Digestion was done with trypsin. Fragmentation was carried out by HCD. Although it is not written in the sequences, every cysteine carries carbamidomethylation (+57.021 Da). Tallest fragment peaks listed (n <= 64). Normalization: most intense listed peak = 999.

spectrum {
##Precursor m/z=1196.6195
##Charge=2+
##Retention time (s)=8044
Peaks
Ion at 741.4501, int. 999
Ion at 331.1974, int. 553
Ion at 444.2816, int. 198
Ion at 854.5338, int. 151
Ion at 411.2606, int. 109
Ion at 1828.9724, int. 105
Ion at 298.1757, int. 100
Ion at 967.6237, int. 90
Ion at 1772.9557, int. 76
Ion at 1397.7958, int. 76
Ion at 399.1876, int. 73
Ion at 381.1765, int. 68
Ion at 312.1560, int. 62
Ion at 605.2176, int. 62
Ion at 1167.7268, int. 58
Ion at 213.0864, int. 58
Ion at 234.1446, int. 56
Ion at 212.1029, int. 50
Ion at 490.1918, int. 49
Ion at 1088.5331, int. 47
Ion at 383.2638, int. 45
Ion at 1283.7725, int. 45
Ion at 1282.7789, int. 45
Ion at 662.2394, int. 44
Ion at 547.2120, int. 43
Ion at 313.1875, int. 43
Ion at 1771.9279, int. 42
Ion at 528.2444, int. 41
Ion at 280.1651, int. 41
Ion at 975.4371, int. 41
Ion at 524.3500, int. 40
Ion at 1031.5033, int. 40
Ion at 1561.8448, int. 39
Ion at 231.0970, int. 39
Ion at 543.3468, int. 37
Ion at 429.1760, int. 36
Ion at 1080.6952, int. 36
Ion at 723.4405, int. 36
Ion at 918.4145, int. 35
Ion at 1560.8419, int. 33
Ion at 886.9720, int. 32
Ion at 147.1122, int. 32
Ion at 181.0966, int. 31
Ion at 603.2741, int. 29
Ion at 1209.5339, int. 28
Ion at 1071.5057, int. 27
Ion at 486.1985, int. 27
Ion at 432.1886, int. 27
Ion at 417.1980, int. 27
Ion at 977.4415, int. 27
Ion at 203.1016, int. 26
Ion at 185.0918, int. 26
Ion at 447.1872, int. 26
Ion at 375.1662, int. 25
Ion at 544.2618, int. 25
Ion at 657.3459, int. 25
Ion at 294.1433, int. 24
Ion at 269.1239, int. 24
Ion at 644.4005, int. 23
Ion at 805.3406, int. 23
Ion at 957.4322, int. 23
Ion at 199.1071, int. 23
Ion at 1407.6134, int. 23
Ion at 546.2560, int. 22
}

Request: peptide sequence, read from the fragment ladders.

With a charge of 2+, the precursor at m/z 1196.6195 amounts to 2391.224 Da as a neutral molecule.

y ladder from the C-terminus, baseline water + proton = 19.018:
y1 147.1122: +128.0944 = K
y2 234.1446: +87.0324 = S
y3 331.1974: +97.0528 = P
y4 444.2816: +113.0842 = L/I
y5 543.3468: +99.0652 = V
y6 644.4005: +101.0537 = T
y7 741.4501: +97.0496 = P
y8 854.5338: +113.0837 = L/I
y9 967.6237: +113.0899 = L/I
y10 1080.6952: +113.0715 = L/I
y11 1167.7268: +87.0316 = S
y13 1397.7958: +230.0690 = perhaps D + D
y14 1560.8419: +163.0461 = Y
y16 1771.9279: +211.0860 = a gap consistent with N + P
Gap from the last y ion to MH+: 620.30 = an unassigned stretch

Beginning at a proton (1.007), read the b ions from the N-terminus:
b2 231.0970: +230.0897 = a gap consistent with E + T, or M + V
b4 417.1980: +186.1010 = a gap consistent with S + V

Given the precursor mass, the b ion at 417.1980 and the y ion at 1771.9279 break bonds that are 204.11 apart: an unassigned stretch

Together the steps give {230.0897}{186.1010}{204.11}{211.0860}Y{230.0690}SLLLPTVLPSK, with each open stretch written as its mass. L = Leu or Ile.

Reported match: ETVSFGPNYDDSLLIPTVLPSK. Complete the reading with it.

230.0897 Da is ET, whose residues add up to 230.090.
186.1010 Da is VS, whose residues add up to 186.100.
204.11 Da is FG, whose residues add up to 204.090.
211.0860 Da is PN, whose residues add up to 211.096.
230.0690 Da is DD, whose residues add up to 230.054.
Total: 2391.221 Da calculated, 2391.224 Da from the precursor.

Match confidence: 99%
Fragment matches: 147.1122 -> y1 | 181.0966 -> int PT-H2O | 185.0918 -> int PS | 199.1071 -> int PT | 203.1016 -> a2 | 212.1029 -> int PN | 213.0864 -> b2-H2O | 231.0970 -> b2 | 234.1446 -> y2 | 269.1239 -> int GPN | 280.1651 -> int PTV-H2O | 298.1757 -> int PTV | 312.1560 -> b3-H2O | 313.1875 -> y3-H2O | 331.1974 -> y3 | 375.1662 -> int PNY | 399.1876 -> b4-H2O | 411.2606 -> int IPTV | 417.1980 -> b4 | 432.1886 -> int GPNY | 444.2816 -> y4 | 490.1918 -> int PNYD | 543.3468 -> y5 | 546.2560 -> b5-H2O | 603.2741 -> b6-H2O | 605.2176 -> int PNYDD | 644.4005 -> y6 | 723.4405 -> y7-H2O | 741.4501 -> y7 | 854.5338 -> y8 | 967.6237 -> y9 | 977.4415 -> b9-H2O | 1080.6952 -> y10 | 1167.7268 -> y11 | 1282.7789 -> y12 | 1283.7725 -> y12 isotope | 1397.7958 -> y13 | 1407.6134 -> b13-H2O | 1560.8419 -> y14 | 1561.8448 -> y14 isotope | 1771.9279 -> y16 | 1828.9724 -> y17